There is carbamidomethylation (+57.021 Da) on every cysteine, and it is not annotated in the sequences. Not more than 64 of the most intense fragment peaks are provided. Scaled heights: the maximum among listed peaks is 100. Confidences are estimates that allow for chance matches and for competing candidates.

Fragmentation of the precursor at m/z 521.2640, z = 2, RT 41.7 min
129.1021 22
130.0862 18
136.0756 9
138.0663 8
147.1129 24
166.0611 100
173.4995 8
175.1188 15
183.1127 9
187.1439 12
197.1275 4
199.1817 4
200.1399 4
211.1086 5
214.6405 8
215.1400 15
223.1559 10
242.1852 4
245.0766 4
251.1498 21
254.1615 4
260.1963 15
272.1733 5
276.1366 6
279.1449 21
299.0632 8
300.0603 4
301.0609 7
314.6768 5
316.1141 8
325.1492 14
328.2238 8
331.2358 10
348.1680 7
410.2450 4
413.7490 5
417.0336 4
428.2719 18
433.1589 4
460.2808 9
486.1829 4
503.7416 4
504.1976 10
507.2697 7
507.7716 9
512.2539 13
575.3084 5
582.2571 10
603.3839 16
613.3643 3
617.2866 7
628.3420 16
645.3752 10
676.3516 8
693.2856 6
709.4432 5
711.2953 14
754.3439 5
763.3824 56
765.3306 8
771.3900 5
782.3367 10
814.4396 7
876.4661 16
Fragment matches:
mz,ion
147.1129,y1
260.1963,y2
331.2358,y3
460.2808,y4
575.3084,y5
676.3516,y6
763.3824,y7
876.4661,y8
166.0611,b1
279.1449,b2
582.2571,b5
711.2953,b6
782.3367,b7
129.1021,y1-H2O
130.0862,y1-NH3
242.1852,y2-H2O
348.1680,b3-H2O
693.2856,b6-H2O
138.0663,a1
251.1498,a2
512.2539,prec-H2O^2
245.0766,DE internal
316.1141,DEA internal
433.1589,STDE internal
Candidates:
  [Formyl]-HISTDEALK [90%]
PTMs: formylation on the N-terminus
Chemical formula: C44H72N12O17
Theoretical neutral mass: 1040.5138 Da
Mass error: -0.4 ppm
Matched intensity: 57%
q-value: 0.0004
Protein: Peroxisomal bifunctional enzyme (Ehhadh, Q9DBM2)
Taxon: Mus musculus
Observed mass: 1040.513 Da

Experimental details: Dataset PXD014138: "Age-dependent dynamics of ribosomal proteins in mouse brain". Organism of origin: Mus musculus. Recorded for this sample: strain: CD-1 IGS. Protease for the digest: trypsin. For these measurements the instrument was Orbitrap Fusion.